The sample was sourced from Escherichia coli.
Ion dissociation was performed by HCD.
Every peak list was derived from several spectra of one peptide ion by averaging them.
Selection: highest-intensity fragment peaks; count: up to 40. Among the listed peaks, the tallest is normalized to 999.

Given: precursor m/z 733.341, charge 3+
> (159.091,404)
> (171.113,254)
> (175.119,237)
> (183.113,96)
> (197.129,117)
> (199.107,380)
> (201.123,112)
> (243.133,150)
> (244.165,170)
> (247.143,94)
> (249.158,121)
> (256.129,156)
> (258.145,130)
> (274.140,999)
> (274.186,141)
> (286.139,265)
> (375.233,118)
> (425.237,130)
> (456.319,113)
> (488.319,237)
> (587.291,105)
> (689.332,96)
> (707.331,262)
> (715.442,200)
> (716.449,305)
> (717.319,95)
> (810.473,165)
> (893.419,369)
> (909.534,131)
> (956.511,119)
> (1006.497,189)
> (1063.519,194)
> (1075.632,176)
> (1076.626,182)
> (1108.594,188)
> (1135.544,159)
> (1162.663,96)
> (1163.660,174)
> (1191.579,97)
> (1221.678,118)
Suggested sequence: KASDSAFWLEVEGNSMTAPTG (highly likely)
Chemical formula: C95H144N24O34S
Theoretical neutral mass: 2196.9997 Da
Matched intensity: 38%
Peak annotations:
imm W	159.091
b2-NH3	183.113
y3-H2O	256.129
y3	274.140
int. VEG	286.139
b7-H2O	689.332
b7	707.331
b8	893.419
b9	1006.497
b10	1135.544